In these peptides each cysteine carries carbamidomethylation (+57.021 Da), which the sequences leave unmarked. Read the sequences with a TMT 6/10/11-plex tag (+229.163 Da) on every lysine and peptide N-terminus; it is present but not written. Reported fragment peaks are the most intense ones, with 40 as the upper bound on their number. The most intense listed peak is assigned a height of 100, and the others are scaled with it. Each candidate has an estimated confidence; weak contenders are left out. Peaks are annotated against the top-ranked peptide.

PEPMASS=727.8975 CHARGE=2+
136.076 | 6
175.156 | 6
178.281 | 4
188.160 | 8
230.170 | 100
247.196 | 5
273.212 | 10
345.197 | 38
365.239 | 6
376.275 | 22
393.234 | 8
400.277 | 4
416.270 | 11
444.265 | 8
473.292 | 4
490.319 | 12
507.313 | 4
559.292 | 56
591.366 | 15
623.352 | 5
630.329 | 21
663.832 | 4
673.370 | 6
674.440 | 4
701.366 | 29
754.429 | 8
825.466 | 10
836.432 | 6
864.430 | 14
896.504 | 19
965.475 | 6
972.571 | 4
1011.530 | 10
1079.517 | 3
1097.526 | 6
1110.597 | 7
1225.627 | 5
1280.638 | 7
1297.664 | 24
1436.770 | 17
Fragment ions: 376.275: y1 +K; 490.319: y2 +N; 591.366: y3 +T; 754.429: y4 +Y; 825.466: y5 +A; 896.504: y6 +A; 1011.530: y7 +D; 1110.597: y8 +V; 345.197: b1 +D; 444.265: b2 +V; 559.292: b3 +D; 630.329: b4 +A; 701.366: b5 +A; 864.430: b6 +Y; 965.475: b7 +T; 1079.517: b8 +N; 473.292: y2-17; 416.270: a2; 673.370: a5; 836.432: a6; 136.076: imm. Y; 230.170: tag ion
Ranking:
#1 DVDAAYTNK [confident]
Modified residues: only the fixed ones | Molecular formula: C58[13C]8H105N13[15N]2O21 | Monoisotopic mass: 1453.7819 Da | Error: -1.0 ppm | Matched intensity: 76% | Backbone bonds with an ion: 8 of 8 | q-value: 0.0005 | From protein: Keratin, type II cytoskeletal 7 (Krt7, Q9DCV7) | Protein positions: 194-202 | Precursor neutral mass: 1453.780 Da | Order taken from the database: none

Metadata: Sampled organism(s): Mus musculus. The sample: strain: C57BL/6J; genotype: wild type. The proteins were cleaved with trypsin. Source instrument: Orbitrap Fusion Lumos.